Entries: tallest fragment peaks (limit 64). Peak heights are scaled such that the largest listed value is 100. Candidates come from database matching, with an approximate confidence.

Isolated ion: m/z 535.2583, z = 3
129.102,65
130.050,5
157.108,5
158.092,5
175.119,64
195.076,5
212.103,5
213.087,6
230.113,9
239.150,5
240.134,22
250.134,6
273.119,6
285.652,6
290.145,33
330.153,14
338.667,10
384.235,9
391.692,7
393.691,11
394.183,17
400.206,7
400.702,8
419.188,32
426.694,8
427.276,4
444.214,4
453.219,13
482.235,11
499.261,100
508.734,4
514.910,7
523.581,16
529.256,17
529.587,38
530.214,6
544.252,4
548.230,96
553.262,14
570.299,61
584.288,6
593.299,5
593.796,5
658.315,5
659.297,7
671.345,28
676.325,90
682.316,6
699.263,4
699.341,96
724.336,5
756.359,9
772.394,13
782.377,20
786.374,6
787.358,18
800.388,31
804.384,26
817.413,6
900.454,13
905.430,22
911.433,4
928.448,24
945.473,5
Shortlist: {"RLNDAETQKEEDR": "99%"}
PTMs: none
Chemical formula: C63H106N22O27
Calculated mass: 1602.7598 Da
Mass error: -4.2 ppm
Cleavages seen: 11 of 12
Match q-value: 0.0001
Fragment assignments:
129.102,65 <none>
130.050,5 <none>
157.108,5 <y1-H2O>
158.092,5 <y1-NH3>
175.119,64 <y1>
195.076,5 <none>
212.103,5 <int TQ-H2O>
213.087,6 <none>
230.113,9 <int TQ>
239.150,5 <none>
240.134,22 <none>
250.134,6 <b4²⁺>
273.119,6 <y2-NH3>
285.652,6 <b5²⁺>
290.145,33 <y2>
330.153,14 <y5-NH3²⁺>
338.667,10 <y5²⁺>
384.235,9 <b3>
391.692,7 <b7-H2O²⁺>
393.691,11 <y6-H2O²⁺>
394.183,17 <y6-NH3²⁺>
400.206,7 <none>
400.702,8 <b7²⁺>
419.188,32 <y3>
426.694,8 <none>
427.276,4 <none>
444.214,4 <y7-H2O²⁺>
453.219,13 <y7²⁺>
482.235,11 <b4-NH3>
499.261,100 <b4>
508.734,4 <y8-H2O²⁺>
514.910,7 <none>
523.581,16 <none>
529.256,17 <precursor-H2O³⁺>
529.587,38 <precursor-NH3³⁺>
530.214,6 <none>
544.252,4 <y9-H2O²⁺>
548.230,96 <y4>
553.262,14 <y9²⁺>
570.299,61 <b5>
584.288,6 <b10-H2O²⁺>
593.299,5 <b10²⁺>
593.796,5 <b10²⁺ 13C>
658.315,5 <y5-H2O>
659.297,7 <y5-NH3>
671.345,28 <a6>
676.325,90 <y5>
682.316,6 <b6-NH3>
699.263,4 <none>
699.341,96 <b6>
724.336,5 <y12²⁺>
756.359,9 <none>
772.394,13 <a7>
782.377,20 <b7-H2O>
786.374,6 <y6-H2O>
787.358,18 <y6-NH3>
800.388,31 <b7>
804.384,26 <y6>
817.413,6 <none>
900.454,13 <a8>
905.430,22 <y7>
911.433,4 <none>
928.448,24 <b8>
945.473,5 <none>

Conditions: Species of origin: Marchantia polymorpha. Proteins were cut into peptides with trypsin. Peptides were fragmented with HCD and the spectra were recorded on Orbitrap Exploris 480.